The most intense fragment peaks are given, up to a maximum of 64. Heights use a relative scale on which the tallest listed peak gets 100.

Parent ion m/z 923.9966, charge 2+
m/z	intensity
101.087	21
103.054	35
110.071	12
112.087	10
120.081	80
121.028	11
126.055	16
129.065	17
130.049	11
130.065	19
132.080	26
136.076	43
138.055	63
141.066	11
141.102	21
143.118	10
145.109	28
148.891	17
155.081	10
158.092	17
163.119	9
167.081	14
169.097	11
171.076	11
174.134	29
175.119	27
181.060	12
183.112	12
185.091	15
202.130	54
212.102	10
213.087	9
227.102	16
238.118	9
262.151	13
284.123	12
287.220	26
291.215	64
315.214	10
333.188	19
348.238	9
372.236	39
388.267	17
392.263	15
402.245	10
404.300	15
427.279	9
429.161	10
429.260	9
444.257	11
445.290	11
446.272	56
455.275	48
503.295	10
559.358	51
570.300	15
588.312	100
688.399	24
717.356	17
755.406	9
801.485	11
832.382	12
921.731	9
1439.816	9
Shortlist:
1. [+144.1021]-GLGTDEDTLIEILASR, probability 99%
PTMs: an iTRAQ 4-plex tag on the N-terminus
Calculated mass: 1845.9806 Da
Intensity explained: 44%
Source protein: Annexin A1 (ANXA1, P04083)
Peak identities: 588.312 b(5); 446.272 y(4); 202.130 b(1); 559.358 y(5); 455.275 b(4)-H2O; 372.236 b(3); 174.134 a(1); 145.109 cleaved tag; 175.119 y(1); 287.220 a(2); 688.399 y(6); 333.188 y(3); 717.356 b(6); 158.092 y(1)-NH3; 570.300 b(5)-H2O; 262.151 y(2); 832.382 b(7); 801.485 y(7); 315.214 b(2); 112.087 Imm-R-NH3

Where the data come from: Sample from Homo sapiens. The sample: material: brain vessel tissue; groups in itraq mix: control and three intracranial aneurysm subgroups (pooled). Proteolysis was carried out with trypsin. Acquisition: HCD on LTQ Orbitrap.